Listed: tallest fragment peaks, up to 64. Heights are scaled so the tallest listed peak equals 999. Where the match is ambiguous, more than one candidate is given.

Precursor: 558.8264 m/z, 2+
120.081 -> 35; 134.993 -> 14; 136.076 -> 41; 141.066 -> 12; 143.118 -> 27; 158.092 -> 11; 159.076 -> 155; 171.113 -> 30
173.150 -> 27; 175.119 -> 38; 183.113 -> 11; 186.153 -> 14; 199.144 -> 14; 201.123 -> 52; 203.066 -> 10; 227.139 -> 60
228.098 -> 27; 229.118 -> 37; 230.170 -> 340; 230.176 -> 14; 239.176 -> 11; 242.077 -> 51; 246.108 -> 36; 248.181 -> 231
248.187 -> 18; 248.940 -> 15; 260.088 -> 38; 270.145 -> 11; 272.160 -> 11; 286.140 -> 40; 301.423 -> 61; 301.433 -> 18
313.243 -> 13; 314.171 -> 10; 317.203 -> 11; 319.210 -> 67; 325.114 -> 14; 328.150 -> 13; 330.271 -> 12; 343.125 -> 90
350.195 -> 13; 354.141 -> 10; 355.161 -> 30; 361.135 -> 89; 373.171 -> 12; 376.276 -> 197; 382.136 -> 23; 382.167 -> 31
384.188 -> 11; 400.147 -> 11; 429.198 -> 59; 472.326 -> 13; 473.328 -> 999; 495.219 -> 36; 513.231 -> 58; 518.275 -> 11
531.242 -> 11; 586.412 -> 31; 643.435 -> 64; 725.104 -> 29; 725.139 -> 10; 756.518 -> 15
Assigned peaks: 376.28 [y1 +K(+229.16)]; 473.33 [y2 +P]; 586.41 [y3 +I]; 643.44 [y4 +G]; 756.52 [y5 +L]; 159.08 [b2 +TG]; 246.11 [b3 +S]; 361.14 [b4 +D]; 531.24 [b6 +LG]; 141.07 [b2-H2O]; 228.10 [b3-H2O]; 343.13 [b4-H2O]; 513.23 [b6-H2O]; 143.12 [internal-LG-CO]; 171.11 [internal-LG]; 201.12 [internal-DL-CO]; 203.07 [internal-SD]; 229.12 [internal-DL]; 242.08 [internal-GSD-H2O]; 260.09 [internal-GSD]; 286.14 [internal-DLG]; 373.17 [internal-GSDL]; 230.17 [intact tag]
Shortlist:
* TGSDLGIPK(+229.16) | firm
Molecular formula: C46[13C]4H86N11[15N]O16
Precursor mass error: -0.6 ppm
Intensity explained: 69%
Bond coverage: 7 of 8
From protein: Reticulon-3 (Rtn3, Q9ES97)
Taxon: Mus musculus

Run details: The sample comes from Mus musculus. Insoluble proteome of hippocampus from 12-month-old wild-type and N40K transgenic mice (splicing-related Alzheimer's disease model) was profiled to find protein changes in insoluble fractions. Samples were TMT-multiplexed and fractionated by basic pH reverse-phase chromatography before LC-MS/MS. Sample conditions: run type: fraction series; material: hippocampus; time: 12 months of age; extract: RIPA-insoluble fraction (8 M urea, 2% SDS); tmt mix: wild type and N40K transgenic; fraction: 32. Peptides were produced with trypsin as the protease. Spectra were recorded on Q Exactive HF using HCD fragmentation.